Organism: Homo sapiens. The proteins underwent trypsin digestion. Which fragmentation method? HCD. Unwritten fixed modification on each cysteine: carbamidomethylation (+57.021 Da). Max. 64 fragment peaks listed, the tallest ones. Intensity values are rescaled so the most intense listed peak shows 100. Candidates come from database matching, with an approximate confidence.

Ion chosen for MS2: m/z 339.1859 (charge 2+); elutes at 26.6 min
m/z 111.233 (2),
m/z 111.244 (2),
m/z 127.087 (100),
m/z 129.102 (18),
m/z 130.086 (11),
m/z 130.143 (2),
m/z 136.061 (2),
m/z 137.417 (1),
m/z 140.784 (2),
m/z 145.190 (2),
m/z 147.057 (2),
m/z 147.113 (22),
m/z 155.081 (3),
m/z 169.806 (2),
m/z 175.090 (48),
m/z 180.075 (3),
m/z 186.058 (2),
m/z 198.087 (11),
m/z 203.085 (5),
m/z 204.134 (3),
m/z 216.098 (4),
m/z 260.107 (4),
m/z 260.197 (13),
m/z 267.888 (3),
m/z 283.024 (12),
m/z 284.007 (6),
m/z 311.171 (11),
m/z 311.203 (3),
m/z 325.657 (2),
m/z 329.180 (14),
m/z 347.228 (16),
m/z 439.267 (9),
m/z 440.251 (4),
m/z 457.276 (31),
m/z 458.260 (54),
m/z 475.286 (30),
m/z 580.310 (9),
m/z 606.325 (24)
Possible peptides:
* AMQSLK - 99%
Modified residues: none | Monoisotopic mass: 676.3578 Da | Backbone bonds with an ion: 5 of 5 | Precursor neutral mass: 676.357 Da
Peak assignments:
m/z 111.233 (2) unknown,
m/z 111.244 (2) unknown,
m/z 127.087 (100) unknown,
m/z 129.102 (18) y1-H2O,
m/z 130.086 (11) y1-NH3,
m/z 130.143 (2) unknown,
m/z 136.061 (2) unknown,
m/z 137.417 (1) unknown,
m/z 140.784 (2) unknown,
m/z 145.190 (2) unknown,
m/z 147.057 (2) unknown,
m/z 147.113 (22) y1,
m/z 155.081 (3) unknown,
m/z 169.806 (2) unknown,
m/z 175.090 (48) a2,
m/z 180.075 (3) unknown,
m/z 186.058 (2) unknown,
m/z 198.087 (11) internal QS-H2O,
m/z 203.085 (5) b2,
m/z 204.134 (3) unknown,
m/z 216.098 (4) internal QS,
m/z 260.107 (4) internal MQ,
m/z 260.197 (13) y2,
m/z 267.888 (3) unknown,
m/z 283.024 (12) unknown,
m/z 284.007 (6) unknown,
m/z 311.171 (11) internal QSL-H2O,
m/z 311.203 (3) unknown,
m/z 325.657 (2) unknown,
m/z 329.180 (14) internal QSL,
m/z 347.228 (16) y3,
m/z 439.267 (9) unknown,
m/z 440.251 (4) unknown,
m/z 457.276 (31) y4-H2O,
m/z 458.260 (54) y4-NH3,
m/z 475.286 (30) y4,
m/z 580.310 (9) unknown,
m/z 606.325 (24) y5